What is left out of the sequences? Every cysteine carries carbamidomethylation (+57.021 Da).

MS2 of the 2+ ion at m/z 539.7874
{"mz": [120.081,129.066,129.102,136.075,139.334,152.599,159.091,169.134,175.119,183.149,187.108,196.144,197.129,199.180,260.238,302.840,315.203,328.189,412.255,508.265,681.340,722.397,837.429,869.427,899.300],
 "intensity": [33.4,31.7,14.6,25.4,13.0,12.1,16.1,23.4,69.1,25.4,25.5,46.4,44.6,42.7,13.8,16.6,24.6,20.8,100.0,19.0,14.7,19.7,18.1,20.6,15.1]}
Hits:
1. QIDTIWFR (0.99)
PTMs: none; Formula: C51H75N13O13; Precursor mass error: -0.4 ppm; Intensity explained: 25%; Bond coverage: 4 of 7; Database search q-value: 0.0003; Protein's organism: Proteus mirabilis; Measured neutral mass: 1077.560 Da
Labelled peaks: 120.081: immonium F, 159.091: immonium W, 175.119: y(1), 508.265: y(3), 722.397: y(5), 837.429: y(6)

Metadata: Species in the dataset: Candida albicans and Proteus mirabilis HI4320. The sample: strain: HI4320; medium: KBM cell culture medium; treatment: none (unconditioned medium); time: 5 h. The peptides result from digestion with trypsin. Instrument for these spectra: Q Exactive HF.